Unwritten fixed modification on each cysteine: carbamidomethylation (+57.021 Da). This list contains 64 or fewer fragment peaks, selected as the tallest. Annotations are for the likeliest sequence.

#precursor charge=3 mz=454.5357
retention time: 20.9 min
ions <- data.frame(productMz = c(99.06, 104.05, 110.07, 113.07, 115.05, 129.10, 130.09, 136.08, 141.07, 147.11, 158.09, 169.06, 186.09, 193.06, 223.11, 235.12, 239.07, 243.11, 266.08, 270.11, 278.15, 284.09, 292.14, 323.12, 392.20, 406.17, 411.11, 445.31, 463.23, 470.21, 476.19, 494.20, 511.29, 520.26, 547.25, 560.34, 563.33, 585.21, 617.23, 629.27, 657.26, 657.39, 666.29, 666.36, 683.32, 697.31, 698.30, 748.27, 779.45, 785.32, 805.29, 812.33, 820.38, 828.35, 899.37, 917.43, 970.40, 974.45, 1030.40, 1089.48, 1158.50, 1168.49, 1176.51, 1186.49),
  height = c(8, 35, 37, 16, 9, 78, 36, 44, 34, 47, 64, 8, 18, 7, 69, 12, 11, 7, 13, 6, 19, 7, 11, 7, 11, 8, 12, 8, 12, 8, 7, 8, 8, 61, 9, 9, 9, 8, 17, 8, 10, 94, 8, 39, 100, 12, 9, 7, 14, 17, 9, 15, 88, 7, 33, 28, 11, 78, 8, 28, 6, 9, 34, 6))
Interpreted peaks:
| m/z | ion |
|---|---|
| 104.05 | M immonium |
| 110.07 | H immonium |
| 129.10 | y1-H2O |
| 130.09 | y1-NH3 |
| 136.08 | Y immonium |
| 147.11 | y1 |
| 158.09 | a2 |
| 169.06 | b2-NH3 |
| 186.09 | b2 |
| 235.12 | internal PH |
| 243.11 | internal GAN |
| 270.11 | internal DGP |
| 278.15 | y2 |
| 292.14 | internal GPH |
| 392.20 | y3 |
| 406.17 | internal YGAN |
| 463.23 | y4 |
| 520.26 | y5 |
| 666.29 | y6-NH3 |
| 683.32 | y6 |
| 820.38 | y7 |
| 899.37 | b9 |
| 917.43 | y8 |
| 970.40 | b10 |
| 974.45 | y9 |
| 1089.48 | y10 |
| 1158.50 | y11-H2O |
| 1176.51 | y11 |
Best hit: NASDGPHYGANMK
Match confidence: secure
Formula: C56H84N18O20S
Calculated mass: 1360.5830 Da
Bonds covered: 11 of 12
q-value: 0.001
Protein: 34 kDa membrane antigen (tpd, A0A0B7H054)
Residues: 142-154
Neutral mass: 1360.585 Da
Order not shown by the fragments: N1-A2

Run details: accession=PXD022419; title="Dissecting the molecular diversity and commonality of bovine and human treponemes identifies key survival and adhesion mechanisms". The sample: organism: Treponema phagedenis; material: cell pellet. The protease used was trypsin. Spectrometer: Q Exactive.